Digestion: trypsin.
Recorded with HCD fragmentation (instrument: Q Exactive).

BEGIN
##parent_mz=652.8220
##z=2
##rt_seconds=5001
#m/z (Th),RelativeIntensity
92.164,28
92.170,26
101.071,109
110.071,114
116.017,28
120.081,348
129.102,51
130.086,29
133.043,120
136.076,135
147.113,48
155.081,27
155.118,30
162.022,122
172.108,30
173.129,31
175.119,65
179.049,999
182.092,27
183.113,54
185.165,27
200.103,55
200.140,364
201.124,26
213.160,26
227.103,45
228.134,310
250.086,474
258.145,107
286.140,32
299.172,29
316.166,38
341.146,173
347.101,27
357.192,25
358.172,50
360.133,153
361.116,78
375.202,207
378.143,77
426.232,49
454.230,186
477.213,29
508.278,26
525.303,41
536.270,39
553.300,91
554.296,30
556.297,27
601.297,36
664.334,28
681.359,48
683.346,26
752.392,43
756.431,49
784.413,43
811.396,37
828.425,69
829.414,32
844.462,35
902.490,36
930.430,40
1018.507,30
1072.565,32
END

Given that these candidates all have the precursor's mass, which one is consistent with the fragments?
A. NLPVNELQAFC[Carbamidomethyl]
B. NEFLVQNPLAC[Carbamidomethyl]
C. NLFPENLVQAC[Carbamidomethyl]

NLFPENLVQAC[Carbamidomethyl] (C). The b and y ions that match come to 2 for A, 2 for B and 9 for C.

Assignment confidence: near certain
Matched peaks: 101.071 imm(Q) | 120.081 imm(F) | 133.043 imm(C(cam)) | 172.108 int(QA-CO) | 179.049 y1 | 185.165 int(LV-CO) | 200.103 int(QA) | 200.140 a2 | 213.160 int(LV) | 227.103 int(PE) | 228.134 b2 | 250.086 y2 | 299.172 int(VQA) | 341.146 int(PEN) | 357.192 b3-H2O | 360.133 y3-H2O | 361.116 y3-NH3 | 375.202 b3 | 378.143 y3 | 454.230 int(PENL) | 477.213 y4 | 553.300 int(PENLV) | 601.297 b5 | 681.359 int(PENLVQ) | 811.396 b7-NH3 | 828.425 b7 | 930.430 y8